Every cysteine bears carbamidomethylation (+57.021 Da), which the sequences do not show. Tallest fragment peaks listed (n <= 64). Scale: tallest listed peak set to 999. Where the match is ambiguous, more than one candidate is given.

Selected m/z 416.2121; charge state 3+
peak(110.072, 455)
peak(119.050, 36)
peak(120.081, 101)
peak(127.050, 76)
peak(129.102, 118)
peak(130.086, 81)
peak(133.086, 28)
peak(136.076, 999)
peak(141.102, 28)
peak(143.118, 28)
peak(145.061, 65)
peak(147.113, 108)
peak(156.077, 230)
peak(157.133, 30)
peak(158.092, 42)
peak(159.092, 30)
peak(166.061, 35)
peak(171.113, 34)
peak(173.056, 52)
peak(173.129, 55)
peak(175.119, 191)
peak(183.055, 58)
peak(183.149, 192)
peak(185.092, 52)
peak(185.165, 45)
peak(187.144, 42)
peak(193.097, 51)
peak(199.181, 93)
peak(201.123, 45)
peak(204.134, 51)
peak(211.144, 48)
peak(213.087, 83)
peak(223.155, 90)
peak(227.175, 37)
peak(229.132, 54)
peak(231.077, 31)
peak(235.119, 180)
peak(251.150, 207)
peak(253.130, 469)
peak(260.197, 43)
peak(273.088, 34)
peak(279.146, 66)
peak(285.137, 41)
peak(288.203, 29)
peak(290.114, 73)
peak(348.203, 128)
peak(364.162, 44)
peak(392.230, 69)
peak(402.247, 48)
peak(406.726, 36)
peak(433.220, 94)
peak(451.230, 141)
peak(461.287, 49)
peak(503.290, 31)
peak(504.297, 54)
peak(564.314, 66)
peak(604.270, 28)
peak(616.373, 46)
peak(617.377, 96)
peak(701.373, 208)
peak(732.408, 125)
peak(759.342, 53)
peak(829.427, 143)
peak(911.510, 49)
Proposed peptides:
1. DGYPIHLPTPH [99%]
Chemical formula: C58H83N15O16
Bond coverage: 7 of 10
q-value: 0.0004
Precursor neutral mass: 1245.614 Da
Cleavage: one end was not made by the enzyme
Order not shown by the fragments: D1-G2, P4-I5, P8-T9
Ion assignments: {"156.077": "y1", "253.130": "y2", "451.230": "y4", "564.314": "y5", "701.373": "y6", "911.510": "y8", "173.056": "b2", "235.119": "y2-18", "433.220": "y4-18", "145.061": "a2", "183.149": "int(PI-28)", "211.144": "int(PI)", "223.155": "int(IH-28)", "251.150": "int(IH)", "348.203": "int(PIH)", "461.287": "int(PIHL)", "110.072": "imm H", "136.076": "imm Y"}

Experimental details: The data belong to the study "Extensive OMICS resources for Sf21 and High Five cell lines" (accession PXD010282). Organisms in this study: Spodoptera frugiperda and Trichoplusia ni. Experimental condition: strain: Sf21; material: cells; extract: tryptic peptides, high pH reversed-phase prefractionated; method: MaxQuant Andromeda peak list, HCD FTMS. Enzymatic digestion was performed using trypsin. Where isotope peaks gave a fragment's charge, it was converted to its singly charged m/z.